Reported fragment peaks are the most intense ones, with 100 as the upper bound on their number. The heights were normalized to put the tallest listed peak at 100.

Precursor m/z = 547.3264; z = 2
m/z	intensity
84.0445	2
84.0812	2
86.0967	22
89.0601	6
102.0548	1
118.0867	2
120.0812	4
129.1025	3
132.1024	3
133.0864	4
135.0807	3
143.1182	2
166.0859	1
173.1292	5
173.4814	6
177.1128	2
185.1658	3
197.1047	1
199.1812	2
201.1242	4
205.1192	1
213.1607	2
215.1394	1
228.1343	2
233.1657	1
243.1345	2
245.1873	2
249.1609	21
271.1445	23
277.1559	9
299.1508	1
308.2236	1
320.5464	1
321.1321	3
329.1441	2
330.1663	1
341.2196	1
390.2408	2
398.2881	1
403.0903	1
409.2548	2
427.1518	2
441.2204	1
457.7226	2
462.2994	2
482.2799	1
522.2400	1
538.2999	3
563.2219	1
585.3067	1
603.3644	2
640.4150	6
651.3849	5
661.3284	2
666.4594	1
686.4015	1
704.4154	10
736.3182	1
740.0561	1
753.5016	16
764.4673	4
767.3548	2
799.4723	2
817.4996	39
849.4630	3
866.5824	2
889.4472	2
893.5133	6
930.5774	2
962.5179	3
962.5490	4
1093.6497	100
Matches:
1) YLLGRVM[+15.9949]LL, 99%
Elemental formula: C51H88N12O12S
Precursor error: +1.6 ppm
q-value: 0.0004
From protein: Small conductance calcium-activated potassium channel protein 1 (KCNN1, Q92952)
Location: 239-247
Measured neutral mass: 1092.638 Da
Matched peaks: 86.0967 is immonium L/I, 132.1024 is y1, 245.1873 is y2, 249.1609 is a2, 277.1559 is b2, 390.2408 is b3, 409.2548 is y7++, 603.3644 is b5, 640.4150 is y6-CH4SO, 704.4154 is y6, 753.5016 is y7-CH4SO, 817.4996 is y7, 849.4630 is b7, 866.5824 is y8-CH4SO, 930.5774 is y8, 962.5490 is b8, 1093.6497 is precursor

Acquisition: In terms of species, the sample is from Homo sapiens. The samples were not digested with a protease. Spectrometer: Orbitrap Fusion.